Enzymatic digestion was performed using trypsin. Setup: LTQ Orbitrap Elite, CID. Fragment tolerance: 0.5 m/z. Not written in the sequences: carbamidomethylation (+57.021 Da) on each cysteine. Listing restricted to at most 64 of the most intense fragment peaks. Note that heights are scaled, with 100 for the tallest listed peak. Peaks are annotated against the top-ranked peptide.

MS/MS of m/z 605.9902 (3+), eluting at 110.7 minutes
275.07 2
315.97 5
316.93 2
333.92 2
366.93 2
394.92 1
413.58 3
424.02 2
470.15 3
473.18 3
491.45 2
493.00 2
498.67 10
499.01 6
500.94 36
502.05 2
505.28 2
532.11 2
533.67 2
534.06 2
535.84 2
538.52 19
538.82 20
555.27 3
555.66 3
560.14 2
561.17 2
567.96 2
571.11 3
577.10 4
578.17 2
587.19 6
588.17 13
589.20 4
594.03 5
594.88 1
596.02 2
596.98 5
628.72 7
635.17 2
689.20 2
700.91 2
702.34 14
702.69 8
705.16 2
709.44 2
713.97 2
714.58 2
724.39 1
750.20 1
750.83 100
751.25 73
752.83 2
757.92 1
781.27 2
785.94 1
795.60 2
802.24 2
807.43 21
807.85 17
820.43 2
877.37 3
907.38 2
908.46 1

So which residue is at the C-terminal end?
R, arginine.

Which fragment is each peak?
  498.67 y9^2
  555.27 y10^2
  702.34 y12^2
  751.25 y13^2
  500.94 y13^3
  807.43 y14^2
  538.82 y14^3
  315.97 b3
  877.37 b8

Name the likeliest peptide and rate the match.
1) SDLPFFLGLMQHLAAR | 99%

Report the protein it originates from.
Homoserine kinase (thrB, A0A154I8Y3, Rhizobium leguminosarum), residues 60 to 75 (other genes whose proteins hold it: 1).

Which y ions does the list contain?
y9, y10, y12, y13 and y14.

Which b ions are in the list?
b3 and b8.